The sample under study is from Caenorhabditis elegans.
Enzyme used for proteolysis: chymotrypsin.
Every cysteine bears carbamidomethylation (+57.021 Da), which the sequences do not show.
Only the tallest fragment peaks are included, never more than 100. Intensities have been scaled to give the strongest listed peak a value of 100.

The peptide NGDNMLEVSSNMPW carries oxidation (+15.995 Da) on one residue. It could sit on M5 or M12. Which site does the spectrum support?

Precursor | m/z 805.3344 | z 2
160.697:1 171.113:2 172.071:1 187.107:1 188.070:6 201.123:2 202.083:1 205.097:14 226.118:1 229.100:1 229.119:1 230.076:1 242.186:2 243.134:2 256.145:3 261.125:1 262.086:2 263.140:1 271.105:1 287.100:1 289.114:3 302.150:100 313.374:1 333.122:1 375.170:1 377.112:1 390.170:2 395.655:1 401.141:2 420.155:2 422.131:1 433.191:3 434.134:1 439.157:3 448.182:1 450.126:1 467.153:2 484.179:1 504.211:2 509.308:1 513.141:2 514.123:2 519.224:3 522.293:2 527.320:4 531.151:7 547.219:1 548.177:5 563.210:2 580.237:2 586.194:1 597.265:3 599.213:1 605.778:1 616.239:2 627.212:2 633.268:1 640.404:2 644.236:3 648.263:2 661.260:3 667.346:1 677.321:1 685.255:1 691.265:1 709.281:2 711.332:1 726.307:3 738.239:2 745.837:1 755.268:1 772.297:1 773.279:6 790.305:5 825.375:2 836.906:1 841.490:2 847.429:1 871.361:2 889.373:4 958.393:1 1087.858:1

M5 accounts for b5 at 548.177, b7 at 790.305 and b8 at 889.373, which M12 cannot do. NGDNM[+15.9949]LEVSSNMPW, with M5 as the site.

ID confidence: confident
Explained peaks:
ion	m/z
y1	205.10
y2	302.15
y3	433.19
b2	172.07
b3	287.10
b4	401.14
b5	548.18
b6	661.26
b7	790.31
b8	889.37
b5-CH4SO	484.18
b5-NH3	531.15
b6-CH4SO	597.27
b6-NH3	644.24
b7-CH4SO	726.31
b7-H2O	772.30
b7-NH3	773.28
b8-CH4SO	825.38
b8-H2O	871.36
b9-H2O	958.39
a6	633.27
int VS	187.11
int EV-CO	201.12
int SN	202.08
int MP	229.10
int EV	229.12
int DN	230.08
int LE	243.13
int M[+15.9949]L	261.13
int NM[+15.9949]	262.09
int SSN-H2O	271.11
int SSN	289.11
int SNM	333.12
int NM[+15.9949]L	375.17
int DNM[+15.9949]	377.11
int M[+15.9949]LE	390.17
int SSNM	420.16
int GDNM[+15.9949]	434.13
int NM[+15.9949]LE	504.21